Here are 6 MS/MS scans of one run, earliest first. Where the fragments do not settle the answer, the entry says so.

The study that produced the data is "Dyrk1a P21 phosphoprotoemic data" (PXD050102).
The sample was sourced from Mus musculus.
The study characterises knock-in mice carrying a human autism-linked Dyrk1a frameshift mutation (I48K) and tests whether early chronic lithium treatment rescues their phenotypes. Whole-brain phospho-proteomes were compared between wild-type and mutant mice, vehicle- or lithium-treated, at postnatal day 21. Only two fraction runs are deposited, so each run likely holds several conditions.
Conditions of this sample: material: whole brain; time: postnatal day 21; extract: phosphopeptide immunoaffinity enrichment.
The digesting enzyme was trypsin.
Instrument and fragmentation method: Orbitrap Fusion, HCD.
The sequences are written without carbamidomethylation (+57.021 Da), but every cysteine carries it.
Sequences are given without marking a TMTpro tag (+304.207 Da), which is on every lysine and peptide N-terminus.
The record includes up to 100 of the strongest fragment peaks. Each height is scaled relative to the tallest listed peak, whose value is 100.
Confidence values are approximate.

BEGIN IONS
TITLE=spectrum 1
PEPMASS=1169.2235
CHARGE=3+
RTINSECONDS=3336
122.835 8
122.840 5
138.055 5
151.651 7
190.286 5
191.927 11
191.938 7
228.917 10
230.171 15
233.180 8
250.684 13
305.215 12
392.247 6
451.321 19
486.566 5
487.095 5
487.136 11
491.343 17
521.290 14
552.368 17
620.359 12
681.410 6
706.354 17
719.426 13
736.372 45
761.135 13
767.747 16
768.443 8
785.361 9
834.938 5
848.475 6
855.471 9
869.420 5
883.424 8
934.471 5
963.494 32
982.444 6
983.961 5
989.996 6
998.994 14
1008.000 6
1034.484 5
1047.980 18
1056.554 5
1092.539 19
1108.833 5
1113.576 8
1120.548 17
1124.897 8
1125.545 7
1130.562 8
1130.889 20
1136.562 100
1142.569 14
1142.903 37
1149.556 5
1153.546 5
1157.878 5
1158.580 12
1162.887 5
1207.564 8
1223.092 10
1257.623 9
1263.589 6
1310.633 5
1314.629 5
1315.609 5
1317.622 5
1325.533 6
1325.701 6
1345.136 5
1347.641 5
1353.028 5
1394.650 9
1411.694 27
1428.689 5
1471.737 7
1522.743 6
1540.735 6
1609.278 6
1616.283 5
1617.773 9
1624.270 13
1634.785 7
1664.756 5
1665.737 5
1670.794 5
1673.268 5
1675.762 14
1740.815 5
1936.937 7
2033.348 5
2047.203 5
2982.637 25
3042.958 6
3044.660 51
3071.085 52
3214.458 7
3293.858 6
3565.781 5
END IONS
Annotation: 451.321 (y1), 552.368 (y2), 681.410 (y3), 768.443 (y4), 855.471 (y5), 1056.554 (y7), 1113.576 (y8), 1257.623 (y10), 1411.694 (y12), 706.354 (y12²⁺), 1540.735 (y13), 1740.815 (y15), 1936.937 (y17), 1207.564 (y21²⁺), 392.247 (b1), 521.290 (b2), 620.359 (b3), 719.426 (b4), 848.475 (b5), 963.494 (b6), 1092.539 (b7), 1149.556 (b8), 785.361 (b11²⁺), 883.424 (b13²⁺), 1047.980 (b16²⁺), 1522.743 (y13-H2O), 1158.580 (y21-H3PO4²⁺), 1223.092 (y22-H3PO4²⁺), 1345.136 (y24-H3PO4²⁺), 1471.737 (b11-H3PO4), 736.372 (b11-H3PO4²⁺), 934.471 (b15-H3PO4²⁺), 998.994 (b16-H3PO4²⁺), 1136.562 (prec-H3PO4³⁺), 305.215 (whole tag)
Hits: {"SEVVEDEGPRS[+79.9663]PVAEEPGGSGSNSSETK": "confident, 99%"}
Modifications: phosphorylation on S11; Formula: C129[13C]14H232N35[15N]4O60P; Bond coverage: 20 of 27; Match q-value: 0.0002

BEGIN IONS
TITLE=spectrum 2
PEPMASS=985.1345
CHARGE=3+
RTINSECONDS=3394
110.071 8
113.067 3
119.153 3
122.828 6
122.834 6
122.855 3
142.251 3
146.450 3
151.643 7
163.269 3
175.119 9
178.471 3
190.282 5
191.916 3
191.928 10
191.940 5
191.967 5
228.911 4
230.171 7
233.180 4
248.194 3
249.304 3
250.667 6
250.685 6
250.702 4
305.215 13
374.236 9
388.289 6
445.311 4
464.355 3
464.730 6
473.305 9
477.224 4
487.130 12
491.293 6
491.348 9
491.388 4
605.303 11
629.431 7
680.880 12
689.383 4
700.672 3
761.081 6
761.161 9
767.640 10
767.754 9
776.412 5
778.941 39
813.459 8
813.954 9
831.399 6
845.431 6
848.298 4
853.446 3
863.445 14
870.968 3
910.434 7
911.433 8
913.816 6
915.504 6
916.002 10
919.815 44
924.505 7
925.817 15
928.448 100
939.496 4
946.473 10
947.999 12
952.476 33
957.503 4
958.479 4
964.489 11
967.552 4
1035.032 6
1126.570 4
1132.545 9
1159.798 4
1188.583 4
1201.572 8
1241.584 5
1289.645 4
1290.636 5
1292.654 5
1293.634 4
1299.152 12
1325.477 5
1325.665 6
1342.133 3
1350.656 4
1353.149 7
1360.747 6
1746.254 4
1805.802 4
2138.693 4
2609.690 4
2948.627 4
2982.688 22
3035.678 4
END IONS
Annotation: 175.119 (y1), 605.303 (y7), 831.399 (y9), 928.448 (y10), 464.730 (y10²⁺), 1360.747 (y11), 680.880 (y11²⁺), 778.941 (y13²⁺), 1241.584 (y22²⁺), 910.434 (y10-H2O), 911.433 (y10-NH3), 813.459 (y14-H3PO4²⁺), 853.446 (y14-H2O²⁺), 870.968 (y15-H3PO4²⁺), 947.999 (y17-H3PO4²⁺), 1035.032 (y19-H3PO4²⁺), 473.305 (b2-H3PO4), 689.383 (b4-H3PO4), 776.412 (b5-H3PO4), 863.445 (b6-H3PO4), 1132.545 (b9-H3PO4), 964.489 (b13-H3PO4²⁺), 952.476 (prec-H3PO4³⁺), 629.431 (int PVK), 305.215 (whole tag), 813.954 (y14-H3PO4²⁺ M+1)
Hits: {"S[+79.9663]VSESSPGDS[+79.9663]PVKPPEGSSGAAR": "probable, 85%", "SVS[+79.9663]ESSPGDS[+79.9663]PVKPPEGSSGAAR": "unlikely, 5%"}
The peaks do not settle the modification site.
Modifications: phosphorylation on S1 and phosphorylation on S10; Formula: C105[13C]14H197N29[15N]4O49P2; Bond coverage: 7 of 22; Protein: Caskin-1 (Caskin1, Q6P9K8); Protein's organism: Mus musculus

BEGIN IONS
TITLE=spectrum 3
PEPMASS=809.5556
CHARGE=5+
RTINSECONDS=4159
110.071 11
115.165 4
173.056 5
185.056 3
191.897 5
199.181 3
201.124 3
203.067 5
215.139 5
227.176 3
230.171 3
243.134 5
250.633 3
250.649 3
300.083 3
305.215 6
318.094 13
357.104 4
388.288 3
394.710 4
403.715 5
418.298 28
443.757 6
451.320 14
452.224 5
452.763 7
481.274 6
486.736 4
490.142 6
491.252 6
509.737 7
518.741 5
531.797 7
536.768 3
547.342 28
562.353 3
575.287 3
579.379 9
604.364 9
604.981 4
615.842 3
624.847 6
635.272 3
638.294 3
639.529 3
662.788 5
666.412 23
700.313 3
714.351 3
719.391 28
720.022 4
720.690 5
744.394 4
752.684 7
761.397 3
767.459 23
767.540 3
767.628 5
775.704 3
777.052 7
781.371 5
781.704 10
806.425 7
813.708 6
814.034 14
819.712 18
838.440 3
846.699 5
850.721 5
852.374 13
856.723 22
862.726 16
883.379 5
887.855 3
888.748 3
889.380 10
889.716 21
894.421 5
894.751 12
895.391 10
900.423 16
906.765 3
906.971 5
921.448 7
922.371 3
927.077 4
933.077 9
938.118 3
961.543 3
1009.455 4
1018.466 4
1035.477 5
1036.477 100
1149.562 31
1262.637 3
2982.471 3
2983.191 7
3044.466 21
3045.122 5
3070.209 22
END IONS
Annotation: 451.320 (y1), 579.379 (y2), 666.412 (y3), 767.459 (y4), 452.763 (y5²⁺), 961.543 (y6), 481.274 (y6²⁺), 531.797 (y7²⁺), 752.684 (y17³⁺), 418.298 (b1), 547.342 (b2), 604.364 (b3), 719.391 (b4), 806.425 (b5), 921.448 (b6), 1036.477 (b7), 1149.562 (b8), 1262.637 (b9), 562.353 (y2-NH3), 443.757 (y5-H2O²⁺), 615.842 (y9-H3PO4²⁺), 838.440 (y13-H3PO4²⁺), 906.971 (y14-H3PO4²⁺), 1018.466 (b7-H2O), 173.056 (int GD), 185.056 (int DS-H2O), 199.181 (int LL-CO), 201.124 (int VT), 203.067 (int DS), 215.139 (int LE-CO), 227.176 (int LL), 243.134 (int LE), 300.083 (int DSD-H2O), 318.094 (int DSD), 110.071 (immonium H), 305.215 (whole tag)
Hits: {"LEGDSDDLLEDS[+79.9663]DSEEHSRSDS[+79.9663]VTGHTSQK": "unlikely, 15%", "LEGDSDDLLEDS[+79.9663]DSEEHSRS[+79.9663]DSVTGHTSQK": "unlikely, 15%", "LEGDSDDLLEDSDS[+79.9663]EEHSRSDS[+79.9663]VTGHTSQK": "unlikely, 15%", "LEGDSDDLLEDSDS[+79.9663]EEHSRS[+79.9663]DSVTGHTSQK": "unlikely, 15%"}
The peaks do not settle the modification site.

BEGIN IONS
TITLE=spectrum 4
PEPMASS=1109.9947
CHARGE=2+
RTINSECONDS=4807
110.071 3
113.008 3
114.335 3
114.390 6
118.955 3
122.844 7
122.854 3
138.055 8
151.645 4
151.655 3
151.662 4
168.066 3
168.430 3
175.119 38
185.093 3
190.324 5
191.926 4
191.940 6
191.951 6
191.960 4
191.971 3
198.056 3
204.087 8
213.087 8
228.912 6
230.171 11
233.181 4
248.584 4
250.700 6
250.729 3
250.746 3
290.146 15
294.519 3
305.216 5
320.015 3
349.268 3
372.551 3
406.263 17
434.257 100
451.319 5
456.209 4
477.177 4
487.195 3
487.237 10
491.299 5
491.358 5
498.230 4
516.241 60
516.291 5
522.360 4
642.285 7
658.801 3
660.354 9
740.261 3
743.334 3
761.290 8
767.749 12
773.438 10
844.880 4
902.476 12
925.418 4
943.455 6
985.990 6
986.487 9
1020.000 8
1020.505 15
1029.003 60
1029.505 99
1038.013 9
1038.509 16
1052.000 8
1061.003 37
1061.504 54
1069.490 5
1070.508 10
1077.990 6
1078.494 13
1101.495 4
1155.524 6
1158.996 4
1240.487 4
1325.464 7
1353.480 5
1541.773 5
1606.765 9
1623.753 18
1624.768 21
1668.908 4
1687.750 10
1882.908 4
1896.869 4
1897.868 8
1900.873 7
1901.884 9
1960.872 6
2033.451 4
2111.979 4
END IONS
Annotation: 175.119 (y1), 290.146 (y2), 516.241 (y4), 740.261 (y6), 434.257 (b1), 660.354 (b3), 773.438 (b4), 902.476 (b5), 498.230 (y4-H2O), 642.285 (y6-H3PO4), 743.334 (y7-H3PO4), 943.455 (y9-H3PO4), 1687.750 (y15-H3PO4), 406.263 (a1), 1061.003 (prec-H3PO4²⁺), 1077.990 (prec-CH4SO²⁺), 305.216 (whole tag), 1061.504 (prec-H3PO4²⁺ M+1), 1078.494 (prec-CH4SO²⁺ M+1)
Hits: {"EPELEM[+15.9949]ESLTGS[+79.9663]PEDR": "confident, 99%"}
Modifications: oxidation on M6 and phosphorylation on S12; Formula: C82[13C]7H145N20[15N]2O39PS; Bond coverage: 8 of 15; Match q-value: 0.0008; Protein: Protein bassoon (Bsn, O88737); Protein's organism: Mus musculus

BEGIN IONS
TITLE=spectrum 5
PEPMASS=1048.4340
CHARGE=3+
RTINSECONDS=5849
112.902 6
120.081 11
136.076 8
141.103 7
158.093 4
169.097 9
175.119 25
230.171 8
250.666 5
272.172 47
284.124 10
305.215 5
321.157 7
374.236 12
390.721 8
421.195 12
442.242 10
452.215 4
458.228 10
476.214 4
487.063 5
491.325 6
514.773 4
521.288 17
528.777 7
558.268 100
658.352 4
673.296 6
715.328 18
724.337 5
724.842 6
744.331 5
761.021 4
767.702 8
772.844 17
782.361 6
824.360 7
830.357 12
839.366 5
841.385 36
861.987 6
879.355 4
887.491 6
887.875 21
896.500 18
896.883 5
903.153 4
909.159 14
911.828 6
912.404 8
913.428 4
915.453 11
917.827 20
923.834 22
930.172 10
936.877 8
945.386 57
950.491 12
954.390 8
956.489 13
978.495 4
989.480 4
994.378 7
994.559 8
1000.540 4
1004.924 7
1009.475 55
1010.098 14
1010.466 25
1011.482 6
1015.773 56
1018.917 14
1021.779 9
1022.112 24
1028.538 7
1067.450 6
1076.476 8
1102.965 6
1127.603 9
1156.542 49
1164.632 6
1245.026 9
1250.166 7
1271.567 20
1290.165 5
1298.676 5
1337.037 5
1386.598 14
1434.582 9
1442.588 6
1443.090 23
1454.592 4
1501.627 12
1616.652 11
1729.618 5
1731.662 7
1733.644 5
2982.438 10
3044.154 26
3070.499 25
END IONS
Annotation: 175.119 (y1), 558.268 (y4), 673.296 (y5), 744.331 (y6), 841.385 (y7), 421.195 (y7²⁺), 1009.475 (y9), 1156.542 (y10), 1271.567 (y11), 1386.598 (y12), 1501.627 (y13), 1616.652 (y14), 1731.662 (y15), 879.355 (b11²⁺), 994.378 (b13²⁺), 158.093 (y1-NH3), 321.157 (y2-NH3), 824.360 (y7-NH3), 390.721 (b4-H3PO4²⁺), 528.777 (b6-H3PO4²⁺), 715.328 (b9-H3PO4²⁺), 772.844 (b10-H3PO4²⁺), 830.357 (b11-H3PO4²⁺), 887.875 (b12-H3PO4²⁺), 945.386 (b13-H3PO4²⁺), 1018.917 (b14-H3PO4²⁺), 1067.450 (b15-H3PO4²⁺), 1102.965 (b16-H3PO4²⁺), 1015.773 (prec-H3PO4³⁺), 141.103 (int PA-CO), 169.097 (int PA), 284.124 (int PAD), 452.215 (int PAPAD), 120.081 (immonium F), 136.076 (immonium Y), 305.215 (whole tag)
Hits: {"S[+79.9663]YSRFEEEDDDDDFPAPADGYYR": "probable, 90%", "SYS[+79.9663]RFEEEDDDDDFPAPADGYYR": "unlikely, 10%"}
The peaks do not settle the modification site.
Modifications: phosphorylation on S1; Formula: C128[13C]7H185N30[15N]2O53P; Bond coverage: 12 of 22; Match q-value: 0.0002; Protein: Synaptic vesicle glycoprotein 2A (Sv2a, Q9JIS5); Protein's organism: Mus musculus

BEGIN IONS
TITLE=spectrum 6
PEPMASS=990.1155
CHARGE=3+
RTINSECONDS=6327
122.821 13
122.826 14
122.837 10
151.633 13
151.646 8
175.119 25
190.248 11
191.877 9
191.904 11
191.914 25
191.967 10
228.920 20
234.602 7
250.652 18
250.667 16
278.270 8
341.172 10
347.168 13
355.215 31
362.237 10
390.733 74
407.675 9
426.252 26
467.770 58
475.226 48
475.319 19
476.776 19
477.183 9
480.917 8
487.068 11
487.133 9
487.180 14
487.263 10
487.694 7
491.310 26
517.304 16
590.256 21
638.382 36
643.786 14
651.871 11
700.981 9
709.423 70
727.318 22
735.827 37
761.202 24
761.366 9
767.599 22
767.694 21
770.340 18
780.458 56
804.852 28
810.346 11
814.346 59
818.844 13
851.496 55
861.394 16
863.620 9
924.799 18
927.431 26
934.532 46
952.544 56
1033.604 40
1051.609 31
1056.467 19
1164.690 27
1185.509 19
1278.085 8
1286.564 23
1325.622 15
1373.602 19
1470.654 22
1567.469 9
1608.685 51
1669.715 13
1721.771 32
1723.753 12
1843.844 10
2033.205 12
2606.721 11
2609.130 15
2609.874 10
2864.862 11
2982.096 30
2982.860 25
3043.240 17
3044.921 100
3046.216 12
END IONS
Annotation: 175.119 (y1), 347.168 (y3), 475.226 (y4), 590.256 (y5), 727.318 (y6), 814.346 (y7), 407.675 (y7²⁺), 927.431 (y8), 1056.467 (y9), 1185.509 (y10), 1286.564 (y11), 643.786 (y11²⁺), 1373.602 (y12), 1470.654 (y13), 735.827 (y13²⁺), 362.237 (b1), 475.319 (b2), 638.382 (b3), 709.423 (b4), 780.458 (b5), 851.496 (b6), 952.544 (b7), 1051.609 (b8), 1164.690 (b9), 770.340 (y14-H3PO4²⁺), 934.532 (b7-H2O), 1033.604 (b8-H2O)
Hits: {"GLYAAATVIS[+79.9663]S[+79.9663]PSTEELSHDQGDR": "confident, 99%"}
Modifications: phosphorylation on S10 and phosphorylation on S11; Formula: C113[13C]7H193N31[15N]2O50P2; Bond coverage: 21 of 23; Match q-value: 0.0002; Protein: Rap guanine nucleotide exchange factor 2 (Rapgef2, Q8CHG7); Protein's organism: Mus musculus